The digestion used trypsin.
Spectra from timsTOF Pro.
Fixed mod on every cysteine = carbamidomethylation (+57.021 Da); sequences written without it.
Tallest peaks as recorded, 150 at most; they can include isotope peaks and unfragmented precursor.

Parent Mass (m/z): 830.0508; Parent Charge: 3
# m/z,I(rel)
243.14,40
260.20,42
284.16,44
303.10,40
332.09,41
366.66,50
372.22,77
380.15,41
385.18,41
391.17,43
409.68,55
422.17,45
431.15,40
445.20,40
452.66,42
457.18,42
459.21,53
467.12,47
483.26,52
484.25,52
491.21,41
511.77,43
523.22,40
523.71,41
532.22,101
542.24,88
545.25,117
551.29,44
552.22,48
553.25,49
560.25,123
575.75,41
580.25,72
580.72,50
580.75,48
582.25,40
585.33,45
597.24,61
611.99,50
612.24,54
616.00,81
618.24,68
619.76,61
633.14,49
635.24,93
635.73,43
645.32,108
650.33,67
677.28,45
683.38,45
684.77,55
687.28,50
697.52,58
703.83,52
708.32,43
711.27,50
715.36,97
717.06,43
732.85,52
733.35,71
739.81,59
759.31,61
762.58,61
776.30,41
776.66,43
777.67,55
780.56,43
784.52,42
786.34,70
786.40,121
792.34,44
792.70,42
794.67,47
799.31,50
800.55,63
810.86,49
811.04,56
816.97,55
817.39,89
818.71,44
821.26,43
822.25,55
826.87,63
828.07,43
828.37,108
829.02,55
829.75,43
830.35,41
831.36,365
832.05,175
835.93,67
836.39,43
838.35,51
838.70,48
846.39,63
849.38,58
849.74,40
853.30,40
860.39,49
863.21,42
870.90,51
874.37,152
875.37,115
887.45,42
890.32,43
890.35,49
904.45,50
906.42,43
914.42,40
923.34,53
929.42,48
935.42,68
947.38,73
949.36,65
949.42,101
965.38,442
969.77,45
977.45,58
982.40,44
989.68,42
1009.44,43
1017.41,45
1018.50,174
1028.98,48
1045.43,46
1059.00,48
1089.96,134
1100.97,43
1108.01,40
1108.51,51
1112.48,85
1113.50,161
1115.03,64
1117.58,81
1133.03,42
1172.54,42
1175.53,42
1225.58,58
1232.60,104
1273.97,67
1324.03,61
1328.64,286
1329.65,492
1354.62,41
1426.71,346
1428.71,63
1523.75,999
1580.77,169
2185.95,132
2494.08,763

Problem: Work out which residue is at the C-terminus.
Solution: Residue: lysine (K).

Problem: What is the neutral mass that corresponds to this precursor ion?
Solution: 2487.131 Da = 3 × (m/z − 1.00728).

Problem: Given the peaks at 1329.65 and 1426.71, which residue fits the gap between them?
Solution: Delta = 97.06; match: proline (P) (residue mass 97.05).

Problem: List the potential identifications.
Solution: CIGQTTSCGPPPDVNDADTIELK, probability 0.99

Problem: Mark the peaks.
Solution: y2 (260.20), b4 (459.21), b5-H2O (542.24), b5 (560.25), y16++ (870.90), b8-H2O (890.35), y8 (904.45), y17++ (914.42), b9-H2O (947.38), b9 (965.38), y9 (1018.50), b10-NH3 (1045.43), y21++ (1108.01), y10 (1117.58), y11 (1232.60), y12 (1329.65), y13 (1426.71), y14 (1523.75), y15 (1580.77)

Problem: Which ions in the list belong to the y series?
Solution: y2, y8, y9, y10, y11, y12, y13, y14, y15, y16, y17 and y21.

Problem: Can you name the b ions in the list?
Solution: b4, b5 and b9.